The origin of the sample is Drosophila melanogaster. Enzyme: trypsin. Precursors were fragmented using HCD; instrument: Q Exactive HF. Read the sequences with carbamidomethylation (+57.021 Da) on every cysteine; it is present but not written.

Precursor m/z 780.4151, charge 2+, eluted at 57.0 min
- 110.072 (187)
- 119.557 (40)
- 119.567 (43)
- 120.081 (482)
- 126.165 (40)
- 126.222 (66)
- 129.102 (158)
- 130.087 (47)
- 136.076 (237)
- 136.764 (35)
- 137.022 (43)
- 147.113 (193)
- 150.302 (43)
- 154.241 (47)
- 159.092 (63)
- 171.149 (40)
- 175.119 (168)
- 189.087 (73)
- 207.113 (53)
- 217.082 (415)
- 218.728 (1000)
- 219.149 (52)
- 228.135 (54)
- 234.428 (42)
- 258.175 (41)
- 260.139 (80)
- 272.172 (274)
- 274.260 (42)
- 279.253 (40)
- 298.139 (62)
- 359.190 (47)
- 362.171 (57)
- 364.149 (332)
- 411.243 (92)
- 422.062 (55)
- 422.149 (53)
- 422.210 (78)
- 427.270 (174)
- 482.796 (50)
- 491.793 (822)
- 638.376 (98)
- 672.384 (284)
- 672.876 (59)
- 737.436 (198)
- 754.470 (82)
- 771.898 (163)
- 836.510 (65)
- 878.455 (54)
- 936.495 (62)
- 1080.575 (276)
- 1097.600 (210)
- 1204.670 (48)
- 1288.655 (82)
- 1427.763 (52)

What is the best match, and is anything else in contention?
SEFVDEVVNIRPR 99%

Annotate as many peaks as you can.
120.081  F immonium
175.119  y1+
189.087  a2+
217.082  b2+
228.135  internal NI
272.172  y2+
362.171  internal FVD
364.149  b3+
411.243  y3-NH3+
427.270  y7++
491.793  y8++
638.376  y5-NH3+
737.436  y6-NH3+
754.470  y6+
771.898  p-NH3++
836.510  y7-NH3+
1080.575  y9-NH3+
1097.600  y9+
1288.655  b11+

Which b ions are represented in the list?
b2, b3 and b11.

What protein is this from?
Titin (sls, Q9I7U4), residues 1413 to 1425.